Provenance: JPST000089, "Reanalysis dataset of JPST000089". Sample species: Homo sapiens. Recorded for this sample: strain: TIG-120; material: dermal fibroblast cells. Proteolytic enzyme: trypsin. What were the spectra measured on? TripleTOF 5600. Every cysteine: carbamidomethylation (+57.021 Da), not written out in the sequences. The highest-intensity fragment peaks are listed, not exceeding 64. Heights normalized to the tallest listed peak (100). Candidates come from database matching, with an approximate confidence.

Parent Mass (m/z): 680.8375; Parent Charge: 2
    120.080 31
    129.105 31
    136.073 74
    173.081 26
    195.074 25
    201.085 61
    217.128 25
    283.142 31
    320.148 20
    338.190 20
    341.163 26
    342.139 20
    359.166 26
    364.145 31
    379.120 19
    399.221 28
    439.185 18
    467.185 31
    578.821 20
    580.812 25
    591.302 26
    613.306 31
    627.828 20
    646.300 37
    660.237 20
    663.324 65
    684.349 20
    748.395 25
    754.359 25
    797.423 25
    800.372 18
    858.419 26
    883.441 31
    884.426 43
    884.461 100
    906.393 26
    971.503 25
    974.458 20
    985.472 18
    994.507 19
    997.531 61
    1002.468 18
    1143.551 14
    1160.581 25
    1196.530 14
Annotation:
| m/z | ion |
|---|---|
| 613.306 | y5 |
| 684.349 | y6 |
| 797.423 | y7 |
| 399.221 | y7++ |
| 884.461 | y8 |
| 997.531 | y9 |
| 1160.581 | y10 |
| 580.812 | y10++ |
| 201.085 | b2 |
| 364.145 | b3 |
| 748.395 | b7 |
| 1143.551 | b10 |
| 129.105 | y1-H2O |
| 136.073 | imm. Y |
Putative peptide: AEYISLAEHEAK
Assignment confidence: 99%
Modifications: none
Chemical formula: C60H93N15O21
Precursor error: -4.8 ppm
Share of listed intensity explained: 41%
Bonds covered: 7 of 11
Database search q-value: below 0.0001
Organism: Homo sapiens
Order not fixed by the main ion series: A1-E2, E8-E10, A11-K12